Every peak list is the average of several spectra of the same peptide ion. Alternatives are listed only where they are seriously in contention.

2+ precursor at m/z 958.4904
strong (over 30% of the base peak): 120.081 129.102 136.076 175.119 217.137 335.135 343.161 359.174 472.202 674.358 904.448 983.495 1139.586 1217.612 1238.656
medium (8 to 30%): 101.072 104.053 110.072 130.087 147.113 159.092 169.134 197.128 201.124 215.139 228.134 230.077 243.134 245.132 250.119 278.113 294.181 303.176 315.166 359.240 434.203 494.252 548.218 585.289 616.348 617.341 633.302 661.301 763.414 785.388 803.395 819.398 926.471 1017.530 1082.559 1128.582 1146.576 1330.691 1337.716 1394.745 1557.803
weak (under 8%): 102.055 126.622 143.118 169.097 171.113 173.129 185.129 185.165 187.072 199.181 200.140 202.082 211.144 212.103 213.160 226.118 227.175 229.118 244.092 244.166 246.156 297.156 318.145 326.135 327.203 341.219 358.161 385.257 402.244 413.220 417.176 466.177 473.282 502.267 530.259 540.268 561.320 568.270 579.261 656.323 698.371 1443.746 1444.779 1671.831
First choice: MINYGVVGVGYFGAELAR
Match probability: 99%
Modified residues: none; Molecular formula: C88H134N22O24S; Theoretical neutral mass: 1914.9662 Da; Share of listed intensity explained: 43%; Backbone bonds with an ion: 14 of 17; Protein match: 2,7-anhydro-N-acetylneuraminate hydratase (nanY, P39353); Taxon: Escherichia coli; Residues whose order the peaks leave open: M1-I2, G13-E15
Ion assignments: 102.055 is immonium E, 104.053 is immonium M, 120.081 is immonium F, 136.076 is immonium Y, 175.119 is y1+, 217.137 is a2+, 245.132 is b2+, 246.156 is y2+, 335.135 is int NYG, 359.174 is b3+, 359.240 is y3+, 434.203 is int NYGV, 579.261 is b5+, 616.348 is y6+, 661.301 is b6-NH3+, 763.414 is y7+, 926.471 is y8+, 983.495 is y9+, 1082.559 is y10+, 1139.586 is y11+, 1238.656 is y12+, 1337.716 is y13+, 1394.745 is y14+, 1671.831 is y16+

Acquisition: This sample is of Escherichia coli origin. Fragmentation: HCD.